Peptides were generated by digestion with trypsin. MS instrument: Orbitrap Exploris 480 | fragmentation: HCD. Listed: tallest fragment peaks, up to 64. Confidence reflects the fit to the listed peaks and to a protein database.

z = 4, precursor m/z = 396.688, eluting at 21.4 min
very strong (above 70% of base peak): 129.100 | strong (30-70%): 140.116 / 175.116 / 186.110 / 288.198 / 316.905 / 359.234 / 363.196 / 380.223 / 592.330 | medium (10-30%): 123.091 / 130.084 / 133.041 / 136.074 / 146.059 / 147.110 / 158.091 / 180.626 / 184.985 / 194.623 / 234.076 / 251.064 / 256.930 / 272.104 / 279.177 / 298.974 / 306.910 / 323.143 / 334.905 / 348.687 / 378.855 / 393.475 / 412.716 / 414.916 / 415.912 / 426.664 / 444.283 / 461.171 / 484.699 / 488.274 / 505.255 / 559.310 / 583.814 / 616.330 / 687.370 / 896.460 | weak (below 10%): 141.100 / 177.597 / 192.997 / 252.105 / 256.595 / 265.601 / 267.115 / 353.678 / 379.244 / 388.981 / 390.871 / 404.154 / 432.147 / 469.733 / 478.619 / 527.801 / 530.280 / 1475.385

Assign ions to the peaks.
[(175.116, "y1 +R"), (288.198, "y2 +L"), (359.234, "y3 +A"), (488.274, "y4 +E"), (616.330, "y5 +Q"), (687.370, "y6 +A"), (412.716, "y7²⁺ +H"), (469.733, "y8²⁺ +N"), (505.255, "y9²⁺ +A"), (404.154, "b3 +C[Carbamidomethyl]KD"), (461.171, "b4 +G"), (484.699, "b9²⁺"), (158.091, "y1-NH3"), (272.104, "b2-NH3"), (133.041, "a1"), (323.143, "internal ANH")]

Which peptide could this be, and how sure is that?
C[Carbamidomethyl]KDGNANHAQEALR
Estimated confidence: confident, 98%

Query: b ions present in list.
b3, b4 and b9.

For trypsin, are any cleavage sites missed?
1 missed, following K2.